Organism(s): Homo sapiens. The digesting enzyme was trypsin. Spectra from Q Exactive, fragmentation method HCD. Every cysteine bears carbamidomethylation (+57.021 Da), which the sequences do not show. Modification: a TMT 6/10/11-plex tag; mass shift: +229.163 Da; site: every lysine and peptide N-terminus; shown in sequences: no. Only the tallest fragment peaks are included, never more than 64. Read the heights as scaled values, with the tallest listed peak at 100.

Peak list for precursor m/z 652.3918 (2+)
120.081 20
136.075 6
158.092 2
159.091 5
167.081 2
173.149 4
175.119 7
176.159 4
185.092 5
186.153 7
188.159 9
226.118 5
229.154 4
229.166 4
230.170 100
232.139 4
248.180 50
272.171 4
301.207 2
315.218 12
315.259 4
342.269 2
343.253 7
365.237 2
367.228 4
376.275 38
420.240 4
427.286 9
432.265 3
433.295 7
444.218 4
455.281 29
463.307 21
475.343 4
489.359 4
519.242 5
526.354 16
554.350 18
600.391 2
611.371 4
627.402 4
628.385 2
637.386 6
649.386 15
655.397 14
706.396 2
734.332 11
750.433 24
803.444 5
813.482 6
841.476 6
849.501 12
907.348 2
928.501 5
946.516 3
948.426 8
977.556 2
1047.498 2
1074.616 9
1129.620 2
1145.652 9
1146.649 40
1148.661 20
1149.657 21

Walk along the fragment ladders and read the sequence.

Precursor neutral mass is 1302.769 Da (m/z 652.3918, charge state 2+).

From the C-terminus, the y series, with water plus one proton (19.018) as its origin:
y1 376.275: +357.257 = K(+229.16)
y2 463.307: +87.032 = S
y3 649.386: +186.079 = W
y4 750.433: +101.047 = T
y5 849.501: +99.068 = V
y6 977.556: +128.055 = Q
From the last y ion to the whole peptide (MH+): 326.22 = P with the terminal +229.16

b series, reading in from the N-terminus, initial value a proton (1.007):
b2 455.281: +454.274 = a gap, perhaps P + Q, after taking off the terminal +229.16
b3 554.350: +99.069 = V
b4 655.397: +101.047 = T
b5 841.476: +186.079 = W
b6 928.501: +87.025 = S
Mass difference, last b ion to MH+ minus H2O: 357.26 = K(+229.16)

It matches PQVTWSK, which is 1302.770 Da by calculation.

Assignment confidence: almost certain, 99%
Peak assignments:
y1 +K: 376.275
y2 +S: 463.307
y3 +W: 649.386
y4 +T: 750.433
y5 +V: 849.501
y6 +Q: 977.556
b2 +PQ: 455.281
b3 +V: 554.350
b4 +T: 655.397
b5 +W: 841.476
b6 +S: 928.501
b4-H2O: 637.386
a2: 427.286
a3: 526.354
a4: 627.402
a5: 813.482
imm W: 159.091
intact tag: 230.170